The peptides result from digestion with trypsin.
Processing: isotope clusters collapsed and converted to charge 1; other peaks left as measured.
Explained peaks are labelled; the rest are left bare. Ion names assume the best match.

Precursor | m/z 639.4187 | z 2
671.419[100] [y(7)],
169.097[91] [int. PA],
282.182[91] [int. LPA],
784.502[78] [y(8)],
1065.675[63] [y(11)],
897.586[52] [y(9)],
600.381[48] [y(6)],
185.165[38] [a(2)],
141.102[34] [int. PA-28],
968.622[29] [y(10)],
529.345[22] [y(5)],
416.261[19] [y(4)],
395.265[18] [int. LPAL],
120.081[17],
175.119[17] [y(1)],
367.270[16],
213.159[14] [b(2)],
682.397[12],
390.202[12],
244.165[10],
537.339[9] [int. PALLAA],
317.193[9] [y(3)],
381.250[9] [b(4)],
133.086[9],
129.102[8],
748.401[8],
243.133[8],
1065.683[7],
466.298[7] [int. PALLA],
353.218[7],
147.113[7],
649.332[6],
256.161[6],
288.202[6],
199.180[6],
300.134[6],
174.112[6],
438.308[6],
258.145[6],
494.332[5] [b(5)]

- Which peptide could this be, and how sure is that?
  VLPALLAALVAAR (almost certain, 99%)

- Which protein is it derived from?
  LOW QUALITY PROTEIN: eIF-2-alpha kinase activator GCN1 (LOC118266886, A0A9R0EI93, Spodoptera frugiperda), residues 2106 to 2118; the same sequence is also encoded elsewhere (other genes: 1).